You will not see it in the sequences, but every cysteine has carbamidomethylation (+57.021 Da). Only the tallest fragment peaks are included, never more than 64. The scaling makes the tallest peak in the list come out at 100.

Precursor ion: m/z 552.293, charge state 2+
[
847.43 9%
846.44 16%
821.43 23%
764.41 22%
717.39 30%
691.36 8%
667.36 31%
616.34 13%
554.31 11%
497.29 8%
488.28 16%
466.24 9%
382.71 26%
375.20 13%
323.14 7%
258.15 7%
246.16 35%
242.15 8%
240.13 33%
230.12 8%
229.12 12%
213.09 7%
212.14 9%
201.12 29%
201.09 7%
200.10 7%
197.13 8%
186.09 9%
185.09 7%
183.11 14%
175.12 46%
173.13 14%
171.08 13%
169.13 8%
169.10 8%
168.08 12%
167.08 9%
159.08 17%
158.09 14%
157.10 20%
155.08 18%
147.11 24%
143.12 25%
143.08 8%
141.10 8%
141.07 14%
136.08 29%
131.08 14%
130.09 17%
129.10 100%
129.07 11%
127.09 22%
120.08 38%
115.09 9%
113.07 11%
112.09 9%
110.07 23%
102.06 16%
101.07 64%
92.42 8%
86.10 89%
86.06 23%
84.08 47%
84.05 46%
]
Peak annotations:
175.12	y1
246.16	y2
375.20	y3
488.28	y4
616.34	y5
717.39	y6
846.44	y7
159.08	b2
258.15	b3
158.09	y1-NH3
141.07	b2-H2O
240.13	b3-H2O
131.08	a2
84.05	imm. E-H2O
86.10	imm. L/I
101.07	imm. Q
102.06	imm. E
112.09	imm. R-NH3
Candidates, best first:
* GTVETQLEAR (confident)
Mods: none; Formula: C45H78N14O18; Theoretical neutral mass: 1102.5619 Da; Share of listed intensity explained: 39%; Bonds covered: 8 of 9; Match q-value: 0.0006; Protein match: Filamin A (FLNA, A0A286XNP9); Residues: 428-437; Taxon: Cavia porcellus; Observed mass: 1102.571 Da

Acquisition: The study's record names Rattus norvegicus and Cavia porcellus. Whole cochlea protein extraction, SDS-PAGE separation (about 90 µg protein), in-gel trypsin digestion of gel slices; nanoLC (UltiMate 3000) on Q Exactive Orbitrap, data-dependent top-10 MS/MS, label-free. Conditions of this sample: run type: fraction series; material: cochlea (whole tissue); health: healthy; extract: SDS-PAGE in-gel trypsin digest; fraction: gel slice 2. Cleavage enzyme: trypsin. Instrument: Q Exactive; fragmentation: HCD.